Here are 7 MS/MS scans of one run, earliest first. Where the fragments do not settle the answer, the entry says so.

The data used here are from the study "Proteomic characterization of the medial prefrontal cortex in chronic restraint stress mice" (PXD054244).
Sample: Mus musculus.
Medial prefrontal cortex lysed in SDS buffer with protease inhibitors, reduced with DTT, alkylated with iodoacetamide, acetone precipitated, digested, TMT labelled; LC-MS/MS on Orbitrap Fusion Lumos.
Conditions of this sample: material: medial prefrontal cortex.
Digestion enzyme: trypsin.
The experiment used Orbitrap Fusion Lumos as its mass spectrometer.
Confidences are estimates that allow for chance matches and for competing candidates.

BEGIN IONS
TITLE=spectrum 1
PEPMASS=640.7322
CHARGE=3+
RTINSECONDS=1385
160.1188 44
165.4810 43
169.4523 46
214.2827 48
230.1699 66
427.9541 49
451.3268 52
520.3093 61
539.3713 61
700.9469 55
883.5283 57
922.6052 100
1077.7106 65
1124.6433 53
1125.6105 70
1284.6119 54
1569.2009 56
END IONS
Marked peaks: 451.3268 -> y1 +K(+304.21) | 539.3713 -> y4++ +PPK(+304.21) | 700.9469 -> y7++ +PPE | 520.3093 -> b2 +(+304.21)-SQ
Sequences that fit:
1. (+304.21)-SQPPEPPK(+304.21)K(+304.21) (90%)
Share of listed intensity explained: 23%
From protein: G protein-coupled receptor kinase 5 (Grk5, Q8VEB1)
Residues the ladder does not order: S1-Q2, P3-E5, P6-K8

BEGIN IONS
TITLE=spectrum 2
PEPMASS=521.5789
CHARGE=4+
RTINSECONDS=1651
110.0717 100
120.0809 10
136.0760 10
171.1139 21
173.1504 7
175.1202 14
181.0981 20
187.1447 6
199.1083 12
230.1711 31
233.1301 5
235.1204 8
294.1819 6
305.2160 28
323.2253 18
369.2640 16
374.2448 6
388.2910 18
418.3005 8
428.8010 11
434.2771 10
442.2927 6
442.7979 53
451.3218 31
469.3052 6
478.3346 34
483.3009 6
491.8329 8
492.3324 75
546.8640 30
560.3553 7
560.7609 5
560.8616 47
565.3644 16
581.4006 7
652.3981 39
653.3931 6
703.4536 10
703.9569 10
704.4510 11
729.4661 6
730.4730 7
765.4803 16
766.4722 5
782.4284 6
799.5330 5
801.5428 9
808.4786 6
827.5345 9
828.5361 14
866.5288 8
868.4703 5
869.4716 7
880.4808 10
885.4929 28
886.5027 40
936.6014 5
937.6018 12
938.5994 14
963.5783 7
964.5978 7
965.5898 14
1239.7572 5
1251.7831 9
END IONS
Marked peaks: 451.3218 -> y1 +K(+304.21) | 565.3644 -> y2 +N | 652.3981 -> y3 +S | 765.4803 -> y4 +L | 866.5288 -> y5 +T | 963.5783 -> y6 +P | 369.2640 -> b1++ +(+304.21)-K(+304.21) | 442.7979 -> b2++ +F | 492.3324 -> b3++ +V | 560.8616 -> b4++ +H | 374.2448 -> b4+++ | 808.4786 -> b9-NH3++ | 171.1139 -> internal PT-CO | 181.0981 -> internal PT-H2O | 199.1083 -> internal PT | 235.1204 -> internal HP | 110.0717 -> immonium H | 120.0809 -> immonium F | 305.2160 -> cleaved tag
Sequences that fit:
1. (+304.21)-K(+304.21)FVHPTLSNK(+304.21) (99%)
Share of listed intensity explained: 51%
From protein: Receptor expression-enhancing protein 2 (Reep2, Q8VCD6)
Residues the ladder does not order: none

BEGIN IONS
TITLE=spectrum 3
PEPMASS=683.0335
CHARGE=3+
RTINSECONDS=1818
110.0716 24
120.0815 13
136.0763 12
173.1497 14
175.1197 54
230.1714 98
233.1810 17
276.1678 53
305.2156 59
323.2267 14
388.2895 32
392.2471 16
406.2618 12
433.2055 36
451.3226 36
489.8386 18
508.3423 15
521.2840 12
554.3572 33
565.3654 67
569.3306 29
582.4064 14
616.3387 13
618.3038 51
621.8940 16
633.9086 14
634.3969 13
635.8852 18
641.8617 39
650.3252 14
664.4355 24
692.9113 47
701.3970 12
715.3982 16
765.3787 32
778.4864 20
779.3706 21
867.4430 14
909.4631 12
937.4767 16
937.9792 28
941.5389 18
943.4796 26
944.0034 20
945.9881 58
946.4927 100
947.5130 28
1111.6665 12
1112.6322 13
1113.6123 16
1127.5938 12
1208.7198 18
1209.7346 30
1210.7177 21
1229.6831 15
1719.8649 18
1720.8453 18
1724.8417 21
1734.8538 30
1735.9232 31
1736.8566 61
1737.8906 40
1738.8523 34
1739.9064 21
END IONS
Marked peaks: 175.1197 -> y1 +R | 618.3038 -> y5 | 765.3787 -> y6 +F | 392.2471 -> b1 +(+304.21)-S | 521.2840 -> b2 +E | 650.3252 -> b3 +E | 779.3706 -> b4 +E | 641.8617 -> b6++ +AK(+304.21) | 715.3982 -> b7++ +F | 120.0815 -> immonium F | 305.2156 -> cleaved tag
Sequences that fit:
1. (+304.21)-SEEEAK(+304.21)FPTMNR (99%)
Share of listed intensity explained: 19%
From protein: Protein kinase C delta type (Prkcd, P28867)
Residues the ladder does not order: A5-K6, P8-N11

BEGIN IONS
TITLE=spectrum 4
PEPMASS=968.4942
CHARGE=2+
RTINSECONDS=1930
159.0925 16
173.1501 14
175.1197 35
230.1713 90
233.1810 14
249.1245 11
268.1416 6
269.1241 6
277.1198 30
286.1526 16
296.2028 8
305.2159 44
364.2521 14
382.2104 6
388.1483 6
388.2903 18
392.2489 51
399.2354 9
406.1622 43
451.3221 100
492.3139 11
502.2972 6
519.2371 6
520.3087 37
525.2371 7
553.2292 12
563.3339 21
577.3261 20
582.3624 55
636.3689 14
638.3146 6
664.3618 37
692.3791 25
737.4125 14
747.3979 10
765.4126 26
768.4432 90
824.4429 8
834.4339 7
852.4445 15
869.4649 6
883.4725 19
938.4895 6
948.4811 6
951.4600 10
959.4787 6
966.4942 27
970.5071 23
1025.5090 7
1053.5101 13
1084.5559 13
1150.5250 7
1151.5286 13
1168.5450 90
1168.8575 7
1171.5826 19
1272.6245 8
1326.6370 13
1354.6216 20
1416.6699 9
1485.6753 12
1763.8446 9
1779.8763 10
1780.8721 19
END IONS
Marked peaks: 451.3221 -> y1 +K(+304.21) | 582.3624 -> y2 +M | 768.4432 -> y3 +W | 883.4725 -> y4 +D | 970.5071 -> y5 +S | 1084.5559 -> y6 +N | 1171.5826 -> y7 +S | 1272.6245 -> y8 +T | 1416.6699 -> y10 +GS | 392.2489 -> b1 +(+304.21)-S | 520.3087 -> b2 +Q | 577.3261 -> b3 +G | 664.3618 -> b4 +S | 765.4126 -> b5 +T | 852.4445 -> b6 +S | 966.4942 -> b7 +N | 1053.5101 -> b8 +S | 1168.5450 -> b9 +D | 1354.6216 -> b10 +W | 1485.6753 -> b11 +M | 502.2972 -> b2-H2O | 747.3979 -> b5-H2O | 834.4339 -> b6-H2O | 948.4811 -> b7-H2O | 1150.5250 -> b9-H2O | 1151.5286 -> b9-NH3 | 364.2521 -> a1 | 492.3139 -> a2 | 636.3689 -> a4 | 737.4125 -> a5 | 824.4429 -> a6 | 938.4895 -> a7 | 1326.6370 -> a10 | 959.4787 -> p-H2O++ | 159.0925 -> immonium W | 305.2159 -> cleaved tag
Sequences that fit:
1. (+304.21)-SQGSTSNSDWMK(+304.21) (99%)
Share of listed intensity explained: 66%
From protein: Microtubule-associated protein 1B (Map1b, P14873)
Residues the ladder does not order: none

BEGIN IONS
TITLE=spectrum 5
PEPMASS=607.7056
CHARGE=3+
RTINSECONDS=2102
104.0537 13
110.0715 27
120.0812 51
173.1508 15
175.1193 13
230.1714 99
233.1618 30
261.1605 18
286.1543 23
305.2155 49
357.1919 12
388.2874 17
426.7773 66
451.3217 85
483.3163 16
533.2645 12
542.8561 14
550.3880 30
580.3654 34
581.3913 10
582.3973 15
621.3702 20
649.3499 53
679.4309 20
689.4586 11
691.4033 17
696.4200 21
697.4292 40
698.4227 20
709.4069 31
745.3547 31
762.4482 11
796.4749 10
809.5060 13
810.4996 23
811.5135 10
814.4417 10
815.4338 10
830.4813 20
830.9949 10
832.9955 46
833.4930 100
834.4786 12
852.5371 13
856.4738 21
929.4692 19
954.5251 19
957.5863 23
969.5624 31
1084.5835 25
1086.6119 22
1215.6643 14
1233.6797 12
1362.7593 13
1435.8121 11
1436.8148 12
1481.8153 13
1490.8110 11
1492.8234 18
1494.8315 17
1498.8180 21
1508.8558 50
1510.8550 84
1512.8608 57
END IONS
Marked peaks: 451.3217 -> y1 +K(+304.21) | 580.3654 -> y2 +E | 709.4069 -> y3 +E | 856.4738 -> y4 +F | 969.5624 -> y5 +L | 1084.5835 -> y6 +D | 852.5371 -> b2 +(+304.21)-K(+304.21)D | 426.7773 -> b2++ | 483.3163 -> b3++ +L | 621.3702 -> b5++ +FE | 691.4033 -> y3-H2O | 120.0812 -> immonium F | 305.2155 -> cleaved tag
Sequences that fit:
1. (+304.21)-K(+304.21)DLFEEK(+304.21) (50%)
2. (+304.21)-K(+304.21)DIFEEK(+304.21) (50%)

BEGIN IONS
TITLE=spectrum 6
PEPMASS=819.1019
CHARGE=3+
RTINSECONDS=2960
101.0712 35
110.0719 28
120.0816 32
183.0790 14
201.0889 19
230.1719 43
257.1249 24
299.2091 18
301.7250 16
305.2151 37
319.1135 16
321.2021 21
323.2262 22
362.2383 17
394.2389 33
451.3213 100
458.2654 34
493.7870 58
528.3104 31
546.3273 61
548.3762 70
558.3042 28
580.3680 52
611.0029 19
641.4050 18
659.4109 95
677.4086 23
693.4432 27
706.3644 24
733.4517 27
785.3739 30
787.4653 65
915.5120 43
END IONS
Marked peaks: 451.3213 -> y1 +K(+304.21) | 580.3680 -> y2 +E | 693.4432 -> y3 +L | 362.2383 -> b1 +(+304.21)-G | 546.3273 -> b3 +PS | 659.4109 -> b4 +I | 787.4653 -> b5 +Q | 915.5120 -> b6 +Q | 528.3104 -> b3-H2O | 641.4050 -> b4-H2O | 183.0790 -> internal AE-H2O | 201.0889 -> internal AE | 257.1249 -> internal QQ | 101.0712 -> immonium Q | 305.2151 -> cleaved tag
Sequences that fit:
1. (+304.21)-GPSIQQAEMGAAMDALEK(+304.21) (90%)
Share of listed intensity explained: 54%
Residues the ladder does not order: P2-S3, A7-A15

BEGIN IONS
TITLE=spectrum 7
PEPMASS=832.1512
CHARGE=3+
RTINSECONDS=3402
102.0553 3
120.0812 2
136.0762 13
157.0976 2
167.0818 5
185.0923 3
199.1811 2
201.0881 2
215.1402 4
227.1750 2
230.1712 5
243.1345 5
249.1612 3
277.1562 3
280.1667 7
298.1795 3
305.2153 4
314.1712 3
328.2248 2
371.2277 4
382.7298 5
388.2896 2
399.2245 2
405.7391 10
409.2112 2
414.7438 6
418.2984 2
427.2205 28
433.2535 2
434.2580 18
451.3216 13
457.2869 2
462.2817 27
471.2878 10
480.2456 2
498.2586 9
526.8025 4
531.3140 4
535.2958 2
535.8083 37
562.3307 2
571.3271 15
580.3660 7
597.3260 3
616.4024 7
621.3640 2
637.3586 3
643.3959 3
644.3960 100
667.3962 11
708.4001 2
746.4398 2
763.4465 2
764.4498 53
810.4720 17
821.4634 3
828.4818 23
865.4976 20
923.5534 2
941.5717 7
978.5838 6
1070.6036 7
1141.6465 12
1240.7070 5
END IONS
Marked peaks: 451.3216 -> y1 +K(+304.21) | 580.3660 -> y2 +E | 667.3962 -> y3 +S | 764.4498 -> y4 +P | 382.7298 -> y4++ | 865.4976 -> y5 +T | 433.2535 -> y5++ | 978.5838 -> y6 +I | 434.2580 -> b1 +(+304.21)-E | 531.3140 -> b2 +P | 644.3960 -> b3 +L | 828.4818 -> b5 +PS | 941.5717 -> b6 +L | 1070.6036 -> b7 +E | 1141.6465 -> b8 +A | 1240.7070 -> b9 +V | 746.4398 -> y4-H2O | 810.4720 -> b5-H2O | 923.5534 -> b6-H2O | 616.4024 -> a3 | 157.0976 -> internal PS-CO | 167.0818 -> internal PS-H2O | 185.0923 -> internal PS | 199.1811 -> internal LI-CO | 201.0881 -> internal EA | 215.1402 -> internal IT | 227.1750 -> internal LI | 243.1345 -> internal LE | 249.1612 -> internal YL-CO | 277.1562 -> internal YL | 280.1667 -> internal LPS-H2O | 298.1795 -> internal LPS | 314.1712 -> internal LEA | 328.2248 -> internal LIT | 399.2245 -> internal ITPS | 427.2205 -> internal PSLE | 498.2586 -> internal PSLEA | 597.3260 -> internal PSLEAV | 637.3586 -> internal PLPSLE | 102.0553 -> immonium E | 136.0762 -> immonium Y | 305.2153 -> cleaved tag
Sequences that fit:
1. (+304.21)-EPLPSLEAVYLITPSEK(+304.21) (99%)
Share of listed intensity explained: 75%
From protein: Syntaxin-binding protein 1 (Stxbp1, O08599)
Residues the ladder does not order: P4-S5, Y10-L11